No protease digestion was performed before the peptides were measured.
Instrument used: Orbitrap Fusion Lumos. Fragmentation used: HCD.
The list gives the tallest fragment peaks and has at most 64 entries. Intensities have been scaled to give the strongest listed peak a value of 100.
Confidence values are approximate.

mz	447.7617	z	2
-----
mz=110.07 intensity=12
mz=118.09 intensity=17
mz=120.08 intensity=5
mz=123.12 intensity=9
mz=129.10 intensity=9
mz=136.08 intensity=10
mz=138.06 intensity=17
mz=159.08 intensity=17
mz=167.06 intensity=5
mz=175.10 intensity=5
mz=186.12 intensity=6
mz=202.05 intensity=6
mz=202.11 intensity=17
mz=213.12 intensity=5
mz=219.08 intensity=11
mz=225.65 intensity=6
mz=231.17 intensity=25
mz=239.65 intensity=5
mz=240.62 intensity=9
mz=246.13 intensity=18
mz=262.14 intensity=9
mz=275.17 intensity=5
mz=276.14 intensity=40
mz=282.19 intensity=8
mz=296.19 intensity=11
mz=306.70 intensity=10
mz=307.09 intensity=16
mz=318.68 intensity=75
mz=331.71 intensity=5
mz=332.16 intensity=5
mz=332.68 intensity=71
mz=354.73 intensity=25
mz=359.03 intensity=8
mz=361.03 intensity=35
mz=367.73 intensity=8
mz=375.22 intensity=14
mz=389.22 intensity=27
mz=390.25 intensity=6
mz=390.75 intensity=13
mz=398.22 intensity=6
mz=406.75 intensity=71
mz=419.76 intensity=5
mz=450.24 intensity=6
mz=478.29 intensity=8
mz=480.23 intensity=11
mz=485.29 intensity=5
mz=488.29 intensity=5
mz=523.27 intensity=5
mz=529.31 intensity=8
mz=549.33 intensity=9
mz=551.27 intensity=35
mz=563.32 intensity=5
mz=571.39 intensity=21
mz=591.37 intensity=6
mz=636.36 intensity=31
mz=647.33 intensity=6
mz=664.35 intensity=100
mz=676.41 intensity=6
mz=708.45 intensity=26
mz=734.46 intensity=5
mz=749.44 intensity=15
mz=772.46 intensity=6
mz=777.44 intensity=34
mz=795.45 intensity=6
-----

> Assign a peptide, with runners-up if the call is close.
#1 DAHRALLV (confidence 99%)

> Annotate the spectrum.
110.07 Imm-H, 118.09 y1, 159.08 a2, 231.17 y2, 240.62 b4++, 276.14 b5++, 332.68 b6++, 354.73 y6++, 389.22 b7++, 390.25 y7++, 478.29 HRAL internal, 480.23 b4, 523.27 a5, 551.27 b5, 571.39 y5, 636.36 a6, 647.33 b6-NH3, 664.35 b6, 708.45 y6, 749.44 a7, 777.44 b7

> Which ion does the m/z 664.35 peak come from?
The identity of the m/z 664.35 peak is b6: the first 6 residues (DAHRAL), charge 1+.

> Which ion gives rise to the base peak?
The identity of the m/z 664.35 peak is b6: the first 6 residues (DAHRAL), charge 1+.

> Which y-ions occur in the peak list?
y1, y2, y5, y6 and y7.